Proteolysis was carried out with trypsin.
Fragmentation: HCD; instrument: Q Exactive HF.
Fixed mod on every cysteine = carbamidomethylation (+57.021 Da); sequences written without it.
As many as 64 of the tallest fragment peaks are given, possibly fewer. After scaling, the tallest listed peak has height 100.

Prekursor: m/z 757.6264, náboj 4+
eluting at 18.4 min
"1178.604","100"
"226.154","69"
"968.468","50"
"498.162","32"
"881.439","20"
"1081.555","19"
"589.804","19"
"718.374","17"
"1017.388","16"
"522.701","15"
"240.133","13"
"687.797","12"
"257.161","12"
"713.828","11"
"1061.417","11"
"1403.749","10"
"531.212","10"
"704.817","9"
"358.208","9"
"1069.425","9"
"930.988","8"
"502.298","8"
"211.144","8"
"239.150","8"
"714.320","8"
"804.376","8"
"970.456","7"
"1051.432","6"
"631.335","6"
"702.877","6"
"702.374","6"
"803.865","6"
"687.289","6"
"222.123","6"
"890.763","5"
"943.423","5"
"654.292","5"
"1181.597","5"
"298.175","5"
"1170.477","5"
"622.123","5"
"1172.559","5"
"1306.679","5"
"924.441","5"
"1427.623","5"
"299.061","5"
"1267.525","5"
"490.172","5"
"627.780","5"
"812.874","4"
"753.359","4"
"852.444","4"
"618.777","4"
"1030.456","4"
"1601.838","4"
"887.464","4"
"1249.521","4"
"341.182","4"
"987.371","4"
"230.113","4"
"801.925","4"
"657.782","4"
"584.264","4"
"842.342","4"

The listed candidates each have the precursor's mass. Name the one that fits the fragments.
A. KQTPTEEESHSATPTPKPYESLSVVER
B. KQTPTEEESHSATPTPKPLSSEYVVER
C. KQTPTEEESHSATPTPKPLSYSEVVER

KQTPTEEESHSATPTPKPLSYSEVVER, choice C. b and y ions matched to peaks: 20 for A, 22 for B and 24 for C.

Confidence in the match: very strong, 99%
Peaks accounted for: 211.144 is int PL | 226.154 is int PK | 230.113 is int QT | 239.150 is b2-H2O+ | 240.133 is b2-NH3+ | 257.161 is b2+ | 298.175 is int PLS | 341.182 is b3-NH3+ | 358.208 is b3+ | 502.298 is y4+ | 584.264 is b10++ | 589.804 is y10++ | 618.777 is b11-H2O++ | 627.780 is b11++ | 631.335 is y5+ | 654.292 is b12-H2O++ | 702.374 is y12++ | 702.877 is y12++ isotope | 704.817 is b13-H2O++ | 713.828 is b13++ | 718.374 is y6+ | 753.359 is p-NH3++++ | 803.865 is b15-H2O++ | 804.376 is b15-NH3++ | 812.874 is b15++ | 881.439 is y7+ | 887.464 is y16++ | 890.763 is y24+++ | 924.441 is y25+++ | 930.988 is y17++ | 943.423 is b8+ | 968.468 is y8+ | 1030.456 is b9+ | 1081.555 is y9+ | 1178.604 is y10+ | 1306.679 is y11+ | 1403.749 is y12+ | 1601.838 is y14+